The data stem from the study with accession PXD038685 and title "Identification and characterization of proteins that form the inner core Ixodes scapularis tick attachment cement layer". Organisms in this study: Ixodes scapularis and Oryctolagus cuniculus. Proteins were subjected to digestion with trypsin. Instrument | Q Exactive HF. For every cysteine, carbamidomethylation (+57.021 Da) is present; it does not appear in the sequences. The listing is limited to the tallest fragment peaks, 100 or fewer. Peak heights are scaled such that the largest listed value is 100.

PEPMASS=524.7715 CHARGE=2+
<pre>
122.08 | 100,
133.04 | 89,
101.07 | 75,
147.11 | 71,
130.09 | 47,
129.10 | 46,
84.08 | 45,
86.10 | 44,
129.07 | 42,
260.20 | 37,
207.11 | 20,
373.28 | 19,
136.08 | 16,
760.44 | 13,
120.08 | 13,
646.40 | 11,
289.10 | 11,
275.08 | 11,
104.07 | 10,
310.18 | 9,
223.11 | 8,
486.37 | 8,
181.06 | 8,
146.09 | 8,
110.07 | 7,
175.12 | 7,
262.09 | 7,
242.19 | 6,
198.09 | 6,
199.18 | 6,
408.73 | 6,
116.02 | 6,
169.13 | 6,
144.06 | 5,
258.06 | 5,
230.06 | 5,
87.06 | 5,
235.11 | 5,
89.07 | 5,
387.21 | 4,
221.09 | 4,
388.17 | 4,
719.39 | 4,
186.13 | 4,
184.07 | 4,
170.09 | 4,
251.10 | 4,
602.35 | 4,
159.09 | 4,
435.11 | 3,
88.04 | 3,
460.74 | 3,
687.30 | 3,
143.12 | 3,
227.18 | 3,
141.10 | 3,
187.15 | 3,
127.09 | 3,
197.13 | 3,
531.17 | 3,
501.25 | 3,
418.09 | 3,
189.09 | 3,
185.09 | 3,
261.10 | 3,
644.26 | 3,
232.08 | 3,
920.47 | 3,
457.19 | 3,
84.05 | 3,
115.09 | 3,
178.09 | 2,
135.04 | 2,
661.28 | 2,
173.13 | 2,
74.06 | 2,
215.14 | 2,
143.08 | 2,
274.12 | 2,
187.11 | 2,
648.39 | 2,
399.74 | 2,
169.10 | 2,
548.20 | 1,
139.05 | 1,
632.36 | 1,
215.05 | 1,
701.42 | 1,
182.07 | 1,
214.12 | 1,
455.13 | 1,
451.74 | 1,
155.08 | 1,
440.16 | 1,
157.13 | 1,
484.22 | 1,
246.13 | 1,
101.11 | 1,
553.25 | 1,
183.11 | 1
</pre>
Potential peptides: {"GACNCLLLK": "99%"}
Calculated monoisotopic mass: 1047.5205 Da
Precursor error: +7.6 ppm
Explained intensity: 60%
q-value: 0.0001
Organism: Ixodes scapularis
Marked peaks: 84.08 imm(K-NH3); 86.10 imm(L/I); 87.06 imm(N); 101.07 a2; 101.11 imm(K); 129.07 b2; 129.10 y1-H2O; 130.09 y1-NH3; 133.04 imm(C(cam)); 147.11 y1; 242.19 y2-H2O; 260.20 y2; 261.10 a3; 289.10 b3; 373.28 y3; 387.21 int CLL; 388.17 int NCL; 435.11 int CNC; 460.74 y7²⁺; 486.37 y4; 501.25 int NCLL; 548.20 int CNCL; 646.40 y5; 760.44 y6; 920.47 y7